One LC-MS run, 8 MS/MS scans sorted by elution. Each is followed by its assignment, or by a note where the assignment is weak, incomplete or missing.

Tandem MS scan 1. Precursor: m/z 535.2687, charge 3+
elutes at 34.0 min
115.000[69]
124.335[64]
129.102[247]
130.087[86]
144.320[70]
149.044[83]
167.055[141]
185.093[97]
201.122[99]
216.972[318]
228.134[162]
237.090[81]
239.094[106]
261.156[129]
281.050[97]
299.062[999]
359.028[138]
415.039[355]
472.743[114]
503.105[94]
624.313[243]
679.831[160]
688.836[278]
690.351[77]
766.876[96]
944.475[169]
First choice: not identified

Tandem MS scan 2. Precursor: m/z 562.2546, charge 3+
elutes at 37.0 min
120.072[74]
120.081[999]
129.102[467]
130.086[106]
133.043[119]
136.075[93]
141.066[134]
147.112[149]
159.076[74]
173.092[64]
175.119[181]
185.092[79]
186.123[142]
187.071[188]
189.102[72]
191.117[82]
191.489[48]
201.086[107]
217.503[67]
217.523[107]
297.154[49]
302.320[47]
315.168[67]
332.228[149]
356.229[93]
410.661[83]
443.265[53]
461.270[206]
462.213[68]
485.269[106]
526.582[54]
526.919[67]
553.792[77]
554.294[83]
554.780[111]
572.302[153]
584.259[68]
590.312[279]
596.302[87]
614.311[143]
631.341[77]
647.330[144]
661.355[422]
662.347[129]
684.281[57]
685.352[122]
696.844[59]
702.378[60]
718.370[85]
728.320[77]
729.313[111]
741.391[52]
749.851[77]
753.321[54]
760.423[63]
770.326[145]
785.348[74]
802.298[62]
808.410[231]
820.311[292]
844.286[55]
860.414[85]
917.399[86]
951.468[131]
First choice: ADDK[Carbamidomethyl]ETC[Carbamidomethyl]FAEEGKK
Assignment confidence: low
Other contenders: ADDKE[Carbamidomethyl]TC[Carbamidomethyl]FAEEGKK [very low]; ADD[Carbamidomethyl]KETC[Carbamidomethyl]FAEEGKK [very low]
Assigned peaks, assuming the first: {"immonium F": 120.081, "y1-H2O": 129.102, "y1-NH3": 130.086, "immonium C(cam)": 133.043, "y1": 147.112, "a2": 159.076, "b2": 187.071, "internal EGK-H2O": 297.154, "internal EGK": 315.168, "y3": 332.228, "y4-H2O": 443.265, "y4": 461.270, "y5-H2O": 572.302, "y5": 590.312, "y6": 661.355, "y12^2": 749.851, "y7": 808.410}

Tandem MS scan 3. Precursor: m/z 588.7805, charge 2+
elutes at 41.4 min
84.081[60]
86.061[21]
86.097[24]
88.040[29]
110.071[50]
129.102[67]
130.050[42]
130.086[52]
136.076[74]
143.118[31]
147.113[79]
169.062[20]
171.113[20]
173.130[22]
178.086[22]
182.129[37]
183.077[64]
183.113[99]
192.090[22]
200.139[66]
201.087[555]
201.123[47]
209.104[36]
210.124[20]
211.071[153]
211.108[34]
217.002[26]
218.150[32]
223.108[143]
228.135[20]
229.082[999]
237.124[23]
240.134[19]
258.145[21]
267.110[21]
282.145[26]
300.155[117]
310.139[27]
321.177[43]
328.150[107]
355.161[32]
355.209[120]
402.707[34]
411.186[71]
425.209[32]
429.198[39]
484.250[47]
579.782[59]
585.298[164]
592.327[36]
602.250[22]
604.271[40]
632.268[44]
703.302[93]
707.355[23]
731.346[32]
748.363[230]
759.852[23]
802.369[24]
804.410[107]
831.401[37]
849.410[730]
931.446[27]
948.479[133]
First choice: [Acetyl]-DAVTYTEHAK
Assignment confidence: medium
Other contenders: -
Assigned peaks: {"immonium K-NH3": 84.081, "immonium D": 88.040, "immonium H": 110.071, "y1-H2O": 129.102, "a1": 130.050, "y1-NH3": 130.086, "immonium Y": 136.076, "internal AV-CO": 143.118, "y1": 147.113, "internal AV": 171.113, "y2-H2O": 200.139, "a2": 201.087, "y2-NH3": 201.123, "internal HA": 209.104, "b2-H2O": 211.071, "y2": 218.150, "b2": 229.082, "internal EH": 267.110, "a3": 300.155, "b3-H2O": 310.139, "b3": 328.150, "y3": 355.209, "b4-H2O": 411.186, "y7^2": 425.209, "b4": 429.198, "y4": 484.250, "y5": 585.298, "y6": 748.363, "y7-H2O": 831.401, "y7": 849.410, "y8-NH3": 931.446, "y8": 948.479}

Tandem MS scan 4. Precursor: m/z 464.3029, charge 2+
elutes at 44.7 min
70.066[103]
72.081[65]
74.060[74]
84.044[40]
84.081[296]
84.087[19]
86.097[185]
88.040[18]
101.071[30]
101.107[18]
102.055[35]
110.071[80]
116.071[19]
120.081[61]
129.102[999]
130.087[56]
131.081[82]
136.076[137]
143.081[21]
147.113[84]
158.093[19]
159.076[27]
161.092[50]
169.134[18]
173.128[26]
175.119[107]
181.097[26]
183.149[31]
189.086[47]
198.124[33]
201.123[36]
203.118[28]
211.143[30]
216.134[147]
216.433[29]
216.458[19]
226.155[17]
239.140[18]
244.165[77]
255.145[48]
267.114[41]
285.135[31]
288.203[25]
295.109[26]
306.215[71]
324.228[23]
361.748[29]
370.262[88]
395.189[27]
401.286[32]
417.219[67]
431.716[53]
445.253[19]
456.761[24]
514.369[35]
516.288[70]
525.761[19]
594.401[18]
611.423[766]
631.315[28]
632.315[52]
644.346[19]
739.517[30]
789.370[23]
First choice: TSKPIILR
Assignment confidence: high
Other contenders: -
Organism: Homo sapiens
Termini: one end was not made by the enzyme
Order taken from the database: T1-S2
Assigned peaks: {"immonium P": 70.066, "a1": 74.060, "immonium K-NH3": 84.081, "immonium L/I": 86.097, "immonium K": 101.107, "y1-NH3": 158.093, "a2": 161.092, "y1": 175.119, "b2": 189.086, "y2": 288.203, "y5^2": 306.215, "internal PII": 324.228, "y6-NH3^2": 361.748, "y6^2": 370.262, "y3": 401.286, "y4": 514.369, "y5-NH3": 594.401, "y5": 611.423, "y6": 739.517}

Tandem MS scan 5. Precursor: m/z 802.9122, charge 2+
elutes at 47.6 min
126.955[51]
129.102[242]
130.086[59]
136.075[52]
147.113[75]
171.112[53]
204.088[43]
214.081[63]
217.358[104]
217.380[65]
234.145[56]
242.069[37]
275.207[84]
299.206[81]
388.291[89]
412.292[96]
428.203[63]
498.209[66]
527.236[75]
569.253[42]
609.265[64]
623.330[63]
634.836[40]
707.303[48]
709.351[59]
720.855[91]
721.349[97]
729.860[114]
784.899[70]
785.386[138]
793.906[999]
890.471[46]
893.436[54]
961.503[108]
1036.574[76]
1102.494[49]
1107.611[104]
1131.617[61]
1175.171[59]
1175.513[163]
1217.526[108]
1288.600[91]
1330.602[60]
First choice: [Acetyl]-GNFHAVYRDDLKK
Assignment confidence: medium
Other contenders: -
Assigned peaks: {"y1-H2O": 129.102, "y1-NH3": 130.086, "immonium Y": 136.075, "y1": 147.113, "internal AV": 171.112, "b2": 214.081, "y2": 275.207, "y3": 388.291, "b4": 498.209, "b5": 569.253, "b10^2": 609.265, "b12-H2O^2": 720.855, "b12-NH3^2": 721.349, "b12^2": 729.860, "precursor-H2O^2": 793.906, "y8": 1036.574, "b9": 1102.494, "y9": 1107.611, "b10": 1217.526, "b11": 1330.602}

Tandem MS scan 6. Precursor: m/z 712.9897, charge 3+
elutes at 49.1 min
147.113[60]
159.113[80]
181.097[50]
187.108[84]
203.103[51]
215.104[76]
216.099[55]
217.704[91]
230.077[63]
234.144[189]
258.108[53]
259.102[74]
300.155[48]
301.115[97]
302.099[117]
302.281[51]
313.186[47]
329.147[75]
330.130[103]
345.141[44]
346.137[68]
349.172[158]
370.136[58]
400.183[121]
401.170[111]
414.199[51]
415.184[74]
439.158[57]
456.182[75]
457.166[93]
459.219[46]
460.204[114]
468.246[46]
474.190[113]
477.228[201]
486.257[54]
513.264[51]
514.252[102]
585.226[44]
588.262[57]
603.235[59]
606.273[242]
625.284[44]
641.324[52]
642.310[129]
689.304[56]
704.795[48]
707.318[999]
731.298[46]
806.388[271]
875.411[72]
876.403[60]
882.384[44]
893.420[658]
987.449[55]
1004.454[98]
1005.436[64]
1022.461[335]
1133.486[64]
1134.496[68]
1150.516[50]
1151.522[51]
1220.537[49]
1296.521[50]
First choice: VDN[Deamidated]ALQSGNSQESVTEQDSK
Assignment confidence: low
Other contenders: VDNALQ[Deamidated]SGNSQESVTEQDSK [very low]; VDNALQSGN[Deamidated]SQESVTEQDSK [very low]
Assigned peaks, assuming the first: {"y1": 147.113, "a2": 187.108, "b2": 215.104, "internal QS": 216.099, "y2": 234.144, "internal QE": 258.108, "internal SGN": 259.102, "internal N[Deamidated]AL": 300.155, "internal DN[Deamidated]A": 302.099, "internal ALQ": 313.186, "b3": 330.130, "internal SQE": 345.141, "internal SGNS": 346.137, "y3": 349.172, "b4": 401.170, "internal DN[Deamidated]AL": 415.184, "y4-H2O": 459.219, "y4-NH3": 460.204, "y4": 477.228, "a5": 486.257, "b5": 514.252, "y5-H2O": 588.262, "y5": 606.273, "b6-NH3": 625.284, "b6": 642.310, "y6-H2O": 689.304, "y6": 707.318, "y7": 806.388, "y8-H2O": 875.411, "y8-NH3": 876.403, "b9-H2O": 882.384, "y8": 893.420, "b10": 987.449, "y9-H2O": 1004.454, "y9-NH3": 1005.436, "y9": 1022.461, "y10-NH3": 1133.486, "y10-NH3 iso1": 1134.496, "y10": 1150.516, "y10 iso1": 1151.522, "y11-NH3": 1220.537}

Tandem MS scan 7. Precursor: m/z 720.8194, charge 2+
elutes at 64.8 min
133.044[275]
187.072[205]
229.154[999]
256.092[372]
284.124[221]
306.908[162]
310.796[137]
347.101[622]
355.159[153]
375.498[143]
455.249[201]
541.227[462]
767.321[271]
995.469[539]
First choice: GEC[Carbamidomethyl]VPGEQEPEPI
Assignment confidence: fairly high
Other contenders: -
Organism: Homo sapiens
Termini: one end was not made by the enzyme
Order taken from the database: G1-E2, P5-E9, P10-E11, P12-I13
Assigned peaks: {"immonium C(cam)": 133.044, "b2": 187.072, "y2": 229.154, "internal PGE": 284.124, "b3": 347.101, "internal QEP": 355.159, "y4": 455.249, "internal PGEQE": 541.227, "y9": 995.469}

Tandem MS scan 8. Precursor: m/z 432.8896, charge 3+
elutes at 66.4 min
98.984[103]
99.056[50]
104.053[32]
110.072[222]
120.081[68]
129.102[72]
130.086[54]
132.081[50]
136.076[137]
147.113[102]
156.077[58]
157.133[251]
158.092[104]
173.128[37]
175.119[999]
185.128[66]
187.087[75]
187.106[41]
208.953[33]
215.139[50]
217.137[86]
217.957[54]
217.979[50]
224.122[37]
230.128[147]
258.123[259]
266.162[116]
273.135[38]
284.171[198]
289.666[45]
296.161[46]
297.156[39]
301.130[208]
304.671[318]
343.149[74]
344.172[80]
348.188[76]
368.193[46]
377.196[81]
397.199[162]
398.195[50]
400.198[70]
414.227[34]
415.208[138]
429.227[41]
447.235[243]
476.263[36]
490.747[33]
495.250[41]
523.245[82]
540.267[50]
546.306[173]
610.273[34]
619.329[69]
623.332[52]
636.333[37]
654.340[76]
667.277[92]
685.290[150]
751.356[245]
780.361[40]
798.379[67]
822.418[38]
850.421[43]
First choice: ALNSIIDVYHK, carrying an aluminium ion in place of three protons (+23.958 Da) at an undetermined site
Assignment confidence: fairly high
Other contenders: -
Organism: Homo sapiens
Assigned peaks: {"immonium H": 110.072, "y1-H2O": 129.102, "y1-NH3": 130.086, "immonium Y": 136.076, "y1": 147.113, "a2": 157.133, "b2": 185.128, "y3^2": 224.122, "y2-H2O": 266.162, "y2": 284.171, "y5^2": 343.149, "b4-H2O": 368.193, "internal VYH": 400.198, "y3-H2O": 429.227, "y3": 447.235, "y8-H2O^2": 490.747, "y4": 546.306, "y5-H2O": 667.277, "y5": 685.290, "b7": 751.356, "y6-H2O": 780.361, "y6": 798.379, "b8": 850.421}

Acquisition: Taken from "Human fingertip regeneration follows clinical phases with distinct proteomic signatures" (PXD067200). Origin (species): Homo sapiens. Experimental condition: material: wound fluid; clinical group: fingertip amputation wound; treatment: silicone finger cap. Protein cleavage by trypsin. Measured on Q Exactive HF.